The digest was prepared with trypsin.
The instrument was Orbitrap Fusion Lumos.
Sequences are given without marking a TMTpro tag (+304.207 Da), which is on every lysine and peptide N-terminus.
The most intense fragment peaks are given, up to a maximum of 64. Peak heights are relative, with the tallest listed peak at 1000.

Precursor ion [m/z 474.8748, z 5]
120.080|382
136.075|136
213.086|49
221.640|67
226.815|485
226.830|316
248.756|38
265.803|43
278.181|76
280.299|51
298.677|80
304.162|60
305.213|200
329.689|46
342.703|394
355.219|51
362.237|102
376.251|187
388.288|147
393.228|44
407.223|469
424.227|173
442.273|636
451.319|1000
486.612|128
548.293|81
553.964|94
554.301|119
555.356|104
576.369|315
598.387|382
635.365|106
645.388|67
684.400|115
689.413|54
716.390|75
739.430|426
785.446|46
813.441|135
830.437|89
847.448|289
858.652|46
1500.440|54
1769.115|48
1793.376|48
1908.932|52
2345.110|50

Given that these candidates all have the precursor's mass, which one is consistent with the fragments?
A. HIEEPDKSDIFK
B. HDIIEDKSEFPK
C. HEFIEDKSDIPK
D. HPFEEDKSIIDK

Choice A, HIEEPDKSDIFK.

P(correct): 0.99
Fragment annotation:
451.32 y1 +K
598.39 y2 +F
442.27 b1 +H
221.64 b1^2+
555.36 b2 +I
278.18 b2^2+
684.40 b3 +E
342.70 b3^2+
813.44 b4 +E
407.22 b4^2+
486.61 b7^3+ +PDK
830.44 b9^2+ +SD
553.96 b9^3+
785.45 a4
213.09 PD internal
635.37 DKS internal
645.39 PDK internal
847.45 PDKSD internal
120.08 Imm-F
305.21 intact tag
554.30 b9^3+ 13C